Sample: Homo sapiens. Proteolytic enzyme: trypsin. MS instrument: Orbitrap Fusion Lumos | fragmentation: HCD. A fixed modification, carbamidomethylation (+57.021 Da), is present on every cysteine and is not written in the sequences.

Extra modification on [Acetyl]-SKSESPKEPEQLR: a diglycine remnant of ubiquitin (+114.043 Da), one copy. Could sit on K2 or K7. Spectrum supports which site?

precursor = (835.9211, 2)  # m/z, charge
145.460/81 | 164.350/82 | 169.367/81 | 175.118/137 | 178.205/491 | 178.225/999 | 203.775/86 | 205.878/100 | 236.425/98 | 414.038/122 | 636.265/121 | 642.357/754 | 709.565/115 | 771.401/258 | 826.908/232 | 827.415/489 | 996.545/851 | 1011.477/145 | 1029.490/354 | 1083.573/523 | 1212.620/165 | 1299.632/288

Putting the modification on K2 matches y8 at 996.545, y9 at 1083.573 and y11 at 1299.632; putting it on K7 does not. Assigned site K2: [Acetyl]-SK[GG]SESPKEPEQLR.

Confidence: very high
Peak labels:
  175.12 y1
  642.36 y5
  771.40 y6
  996.55 y8
  1083.57 y9
  1212.62 y10
  1299.63 y11
  1029.49 b8
  1011.48 b8-H2O
  826.91 prec-H2O^2+
  827.42 prec-NH3^2+